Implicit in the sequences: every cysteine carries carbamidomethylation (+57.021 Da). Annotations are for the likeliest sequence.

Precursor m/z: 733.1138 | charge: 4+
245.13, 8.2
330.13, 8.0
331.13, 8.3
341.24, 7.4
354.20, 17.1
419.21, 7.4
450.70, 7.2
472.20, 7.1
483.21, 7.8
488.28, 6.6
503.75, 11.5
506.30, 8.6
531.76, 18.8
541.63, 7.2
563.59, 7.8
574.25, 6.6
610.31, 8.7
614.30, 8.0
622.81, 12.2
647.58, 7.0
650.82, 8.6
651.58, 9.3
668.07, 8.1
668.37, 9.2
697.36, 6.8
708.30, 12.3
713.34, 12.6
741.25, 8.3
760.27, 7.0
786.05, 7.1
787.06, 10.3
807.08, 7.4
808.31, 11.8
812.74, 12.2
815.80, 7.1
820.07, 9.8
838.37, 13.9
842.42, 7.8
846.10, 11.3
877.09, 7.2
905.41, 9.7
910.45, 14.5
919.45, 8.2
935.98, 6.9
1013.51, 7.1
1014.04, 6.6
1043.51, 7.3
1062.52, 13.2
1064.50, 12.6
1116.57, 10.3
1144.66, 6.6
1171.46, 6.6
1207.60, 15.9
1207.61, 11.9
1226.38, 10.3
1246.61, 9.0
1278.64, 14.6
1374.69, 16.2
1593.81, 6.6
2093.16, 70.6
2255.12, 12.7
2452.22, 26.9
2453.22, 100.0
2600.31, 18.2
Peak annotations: 668.37 [y6], 1062.52 [y9], 531.76 [y9++], 1246.61 [y11], 2255.12 [y20], 786.05 [y21+++], 2453.22 [y22], 2600.31 [y23], 650.82 [y23++++], 910.45 [y24+++], 330.13 [b3], 574.25 [b5], 842.42 [b15++], 708.30 [internal-PHCEAI]
Peptide matches:
#1 EAEFPTGIM(ox)LEQHAIAIPHCEAIHAK (confidence 0.90)
PTMs: oxidation on M9 | Precursor mass error: -0.0 ppm | Share of listed intensity explained: 31% | Bonds covered: 8 of 25 | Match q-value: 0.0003 | Source protein: PTS system galactitol-specific EIIA component (gatA, P69814) | Residues: 44-69 | Precursor neutral mass: 2928.426 Da

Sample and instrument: The sample analysed here came from Escherichia coli. Sample details: run type: fraction series; extract: tryptic digest, SCX StageTip fractionation; fraction: SCX fraction 1. Cleavage enzyme: trypsin. Instrument | timsTOF Pro.